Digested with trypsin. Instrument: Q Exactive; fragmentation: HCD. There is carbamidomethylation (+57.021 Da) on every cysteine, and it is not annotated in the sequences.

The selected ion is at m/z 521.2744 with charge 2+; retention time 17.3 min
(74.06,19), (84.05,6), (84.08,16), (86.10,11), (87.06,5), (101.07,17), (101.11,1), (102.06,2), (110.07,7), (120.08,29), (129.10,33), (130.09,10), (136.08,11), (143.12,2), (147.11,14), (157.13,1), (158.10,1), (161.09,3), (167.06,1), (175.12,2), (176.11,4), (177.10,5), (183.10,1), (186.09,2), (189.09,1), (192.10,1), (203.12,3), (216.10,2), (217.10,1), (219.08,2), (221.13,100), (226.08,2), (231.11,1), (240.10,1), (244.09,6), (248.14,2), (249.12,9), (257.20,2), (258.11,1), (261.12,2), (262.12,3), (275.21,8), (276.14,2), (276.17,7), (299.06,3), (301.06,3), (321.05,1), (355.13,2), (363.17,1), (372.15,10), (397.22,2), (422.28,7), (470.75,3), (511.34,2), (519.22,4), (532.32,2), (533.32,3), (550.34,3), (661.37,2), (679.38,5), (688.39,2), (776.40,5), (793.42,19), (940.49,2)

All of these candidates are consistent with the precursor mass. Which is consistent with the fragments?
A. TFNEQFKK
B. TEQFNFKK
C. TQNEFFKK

Pick A, TFNEQFKK.

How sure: 99%
Annotation: 147.11 y1 +K, 275.21 y2 +K, 422.28 y3 +F, 550.34 y4 +Q, 679.38 y5 +E, 793.42 y6 +N, 397.22 y6++, 940.49 y7 +F, 470.75 y7++, 249.12 b2 +TF, 363.17 b3 +N, 129.10 y1-H2O, 130.09 y1-NH3, 257.20 y2-H2O, 532.32 y4-H2O, 533.32 y4-NH3, 661.37 y5-H2O, 776.40 y6-NH3, 231.11 b2-H2O, 74.06 a1, 221.13 a2, 216.10 NE-CO internal, 226.08 NE-H2O internal, 244.09 NE internal, 248.14 QF-CO internal, 262.12 FN internal, 276.14 QF internal, 276.17 FK internal, 372.15 NEQ internal, 519.22 FNEQ internal, 84.05 imm E-H2O, 84.08 imm K-NH3, 87.06 imm N, 101.07 imm Q, 101.11 imm K, 102.06 imm E, 120.08 imm F